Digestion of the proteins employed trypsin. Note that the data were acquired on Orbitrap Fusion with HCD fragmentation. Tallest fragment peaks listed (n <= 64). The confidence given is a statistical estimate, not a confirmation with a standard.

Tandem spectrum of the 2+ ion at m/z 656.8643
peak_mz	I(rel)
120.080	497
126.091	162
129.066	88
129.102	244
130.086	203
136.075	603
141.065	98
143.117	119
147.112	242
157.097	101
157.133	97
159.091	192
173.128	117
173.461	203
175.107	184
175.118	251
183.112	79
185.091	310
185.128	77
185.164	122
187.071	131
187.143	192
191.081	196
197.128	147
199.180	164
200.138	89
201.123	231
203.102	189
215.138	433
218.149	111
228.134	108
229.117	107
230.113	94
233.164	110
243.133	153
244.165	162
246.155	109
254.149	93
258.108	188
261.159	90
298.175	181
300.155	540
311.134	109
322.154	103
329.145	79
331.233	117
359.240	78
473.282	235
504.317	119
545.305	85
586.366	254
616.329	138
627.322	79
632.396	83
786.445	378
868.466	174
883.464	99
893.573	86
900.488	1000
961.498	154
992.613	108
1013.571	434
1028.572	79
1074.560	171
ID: ADILNEALNIAR, probability 99%
Mods: none; Molecular formula: C56H97N17O19; Error: -0.5 ppm; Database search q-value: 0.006; Observed mass: 1311.714 Da; Order taken from the database: A1-D2, E6-A7
Labelled peaks: 900.488 (y(8)) | 300.155 (b(3)) | 1013.571 (y(9)) | 786.445 (y(7)) | 586.366 (y(5)) | 175.118 (y(1)) | 473.282 (y(4)) | 187.071 (b(2)) | 246.155 (y(2)) | 883.464 (y(8)-NH3) | 359.240 (y(3))